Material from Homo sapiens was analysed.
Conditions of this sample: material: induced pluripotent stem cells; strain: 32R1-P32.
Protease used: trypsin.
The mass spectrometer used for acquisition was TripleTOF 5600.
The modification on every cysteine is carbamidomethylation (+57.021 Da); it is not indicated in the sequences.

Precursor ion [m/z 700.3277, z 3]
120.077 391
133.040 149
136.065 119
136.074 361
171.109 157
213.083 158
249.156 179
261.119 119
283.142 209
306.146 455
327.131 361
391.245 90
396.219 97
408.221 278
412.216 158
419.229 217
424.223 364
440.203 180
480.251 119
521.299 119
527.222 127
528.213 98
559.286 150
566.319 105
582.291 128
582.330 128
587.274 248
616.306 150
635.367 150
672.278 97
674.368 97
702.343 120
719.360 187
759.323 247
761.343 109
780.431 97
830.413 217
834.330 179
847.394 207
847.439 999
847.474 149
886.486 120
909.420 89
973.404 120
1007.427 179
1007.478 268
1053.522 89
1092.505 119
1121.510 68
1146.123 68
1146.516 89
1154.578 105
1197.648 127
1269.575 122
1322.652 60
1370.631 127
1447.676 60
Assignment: AAYIYFTDFCPDNLFNK (0.99)
Modifications: only the fixed ones
Elemental formula: C99H135N21O28S
Theoretical neutral mass: 2097.9506 Da
Precursor error: +5.1 ppm
Intensity explained: 41%
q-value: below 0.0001
Protein: Syntaxin-binding protein 3 (STXBP3, O00186)
Position in protein: 105-121
Taxon: Homo sapiens
Peak labels:
847.44  y7
306.15  b3
424.22  y7++
136.07  imm. Y
327.13  int(PDN)
408.22  y3
1007.48  y8
830.41  b7
419.23  b4
582.29  b5
1370.63  y11
1269.58  y10
521.30  y4
1092.51  b9